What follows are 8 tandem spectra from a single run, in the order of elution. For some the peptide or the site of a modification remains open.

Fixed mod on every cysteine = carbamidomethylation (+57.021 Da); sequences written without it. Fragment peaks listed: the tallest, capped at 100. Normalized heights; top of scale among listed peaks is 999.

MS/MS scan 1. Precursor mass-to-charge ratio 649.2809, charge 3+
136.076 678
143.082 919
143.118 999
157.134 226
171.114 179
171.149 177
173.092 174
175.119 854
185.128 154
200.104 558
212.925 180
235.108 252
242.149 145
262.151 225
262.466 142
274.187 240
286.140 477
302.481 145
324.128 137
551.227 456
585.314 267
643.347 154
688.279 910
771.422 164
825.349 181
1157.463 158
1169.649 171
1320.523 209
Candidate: unidentified

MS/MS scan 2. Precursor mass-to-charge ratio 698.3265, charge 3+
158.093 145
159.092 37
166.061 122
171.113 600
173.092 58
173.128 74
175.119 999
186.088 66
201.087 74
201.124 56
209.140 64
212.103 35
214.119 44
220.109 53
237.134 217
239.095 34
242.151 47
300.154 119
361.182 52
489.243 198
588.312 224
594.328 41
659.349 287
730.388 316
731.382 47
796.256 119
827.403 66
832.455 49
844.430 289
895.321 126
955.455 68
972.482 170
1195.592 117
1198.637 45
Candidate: no reliable match

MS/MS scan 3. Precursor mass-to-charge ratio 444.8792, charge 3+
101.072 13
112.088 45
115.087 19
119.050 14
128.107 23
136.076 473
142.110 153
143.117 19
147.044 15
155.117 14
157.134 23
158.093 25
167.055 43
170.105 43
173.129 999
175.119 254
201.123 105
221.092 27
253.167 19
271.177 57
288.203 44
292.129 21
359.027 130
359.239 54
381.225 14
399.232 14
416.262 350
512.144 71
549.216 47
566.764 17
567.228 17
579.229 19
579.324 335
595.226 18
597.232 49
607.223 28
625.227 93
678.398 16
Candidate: GYASSQHQDAIR
Estimated confidence: 50%
Alternatives: none close
Ions assigned: 175.119 = y1 | 288.203 = y2 | 359.239 = y3 | 221.092 = b2 | 292.129 = b3 | 158.093 = y1-17 | 271.177 = y2-17 | 101.072 = imm Q | 112.088 = imm R-17 | 136.076 = imm Y

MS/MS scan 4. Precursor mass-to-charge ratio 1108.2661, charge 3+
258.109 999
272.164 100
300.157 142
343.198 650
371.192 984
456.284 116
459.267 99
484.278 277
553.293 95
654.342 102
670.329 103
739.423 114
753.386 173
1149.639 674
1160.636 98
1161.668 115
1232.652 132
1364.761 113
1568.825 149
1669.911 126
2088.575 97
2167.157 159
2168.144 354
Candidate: no confident match
Seems to contain ions of: AADIIGETVATIPATEVTGFSKPALEGHVGTLR (3+), giving 258.109 = b3 | 371.192 = b4 | 484.278 = b5 | 739.423 = y7 | 1149.639 = y11 | 1364.761 = y13 | 1669.911 = y16 | 2167.157 = y21

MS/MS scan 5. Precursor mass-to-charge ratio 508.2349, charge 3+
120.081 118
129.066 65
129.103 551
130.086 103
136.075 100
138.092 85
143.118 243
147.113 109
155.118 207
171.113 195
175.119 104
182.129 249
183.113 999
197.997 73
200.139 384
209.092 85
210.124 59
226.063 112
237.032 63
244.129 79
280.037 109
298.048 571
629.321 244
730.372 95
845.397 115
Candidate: not identified

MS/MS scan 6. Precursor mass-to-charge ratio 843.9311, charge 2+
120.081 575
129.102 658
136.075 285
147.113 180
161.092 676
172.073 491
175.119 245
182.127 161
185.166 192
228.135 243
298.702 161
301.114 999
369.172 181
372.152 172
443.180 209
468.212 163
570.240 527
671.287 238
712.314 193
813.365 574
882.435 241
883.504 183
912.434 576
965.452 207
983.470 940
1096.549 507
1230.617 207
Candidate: no peptide assigned

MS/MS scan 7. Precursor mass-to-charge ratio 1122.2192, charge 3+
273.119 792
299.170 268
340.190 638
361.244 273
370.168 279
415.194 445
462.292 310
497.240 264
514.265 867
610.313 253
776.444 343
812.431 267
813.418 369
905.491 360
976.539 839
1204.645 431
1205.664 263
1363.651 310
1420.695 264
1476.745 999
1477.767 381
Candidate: no peptide assigned

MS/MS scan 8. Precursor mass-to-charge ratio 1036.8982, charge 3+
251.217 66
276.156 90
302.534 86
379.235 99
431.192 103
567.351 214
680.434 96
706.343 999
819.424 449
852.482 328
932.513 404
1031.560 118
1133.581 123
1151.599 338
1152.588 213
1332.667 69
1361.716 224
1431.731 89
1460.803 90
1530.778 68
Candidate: none found

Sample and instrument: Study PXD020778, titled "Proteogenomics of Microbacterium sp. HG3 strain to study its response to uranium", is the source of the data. The sample was sourced from Microbacterium sp. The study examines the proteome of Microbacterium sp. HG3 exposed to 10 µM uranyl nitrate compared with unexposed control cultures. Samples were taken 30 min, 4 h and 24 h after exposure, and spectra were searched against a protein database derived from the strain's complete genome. Sample details: strain: HG3. Digestion: trypsin. Measurements were performed with Q Exactive HF as the instrument.